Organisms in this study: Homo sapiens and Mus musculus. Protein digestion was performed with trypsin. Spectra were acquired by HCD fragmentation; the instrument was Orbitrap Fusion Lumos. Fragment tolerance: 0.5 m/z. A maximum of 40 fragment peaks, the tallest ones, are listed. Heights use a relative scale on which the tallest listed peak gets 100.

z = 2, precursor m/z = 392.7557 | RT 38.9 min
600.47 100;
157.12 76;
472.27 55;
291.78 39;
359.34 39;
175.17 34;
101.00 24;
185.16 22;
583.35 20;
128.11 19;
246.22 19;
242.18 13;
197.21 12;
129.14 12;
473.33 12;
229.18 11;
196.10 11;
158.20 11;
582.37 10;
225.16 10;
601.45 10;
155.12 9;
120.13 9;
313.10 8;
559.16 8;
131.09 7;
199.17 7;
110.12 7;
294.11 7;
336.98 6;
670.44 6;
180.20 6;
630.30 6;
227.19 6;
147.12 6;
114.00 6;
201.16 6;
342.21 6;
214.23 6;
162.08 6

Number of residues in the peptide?
The peptide is 7 residues long.

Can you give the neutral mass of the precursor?
With 1.00728 as the proton mass, (m/z − 1.00728) × 2 = 783.497 Da.

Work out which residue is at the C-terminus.
Arginine, symbol R.

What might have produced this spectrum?
AIQLIAR 0.85 / ALQIIAR 0.15
The I/L forms fit the peaks equally well.

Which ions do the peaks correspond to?
157.12 -> a2 or y1-H2O; 175.17 -> y1; 185.16 -> b2; 229.18 -> y2-NH3; 246.22 -> y2; 313.10 -> b3; 342.21 -> y3-NH3; 359.34 -> y3; 472.27 -> y4; 473.33 -> y4 13C; 582.37 -> y5-H2O or a6; 600.47 -> y5; 601.45 -> y5 13C

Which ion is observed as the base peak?
m/z 600.47 is assigned as y5, that is, the last 5 residues (QLIAR), charge 1+.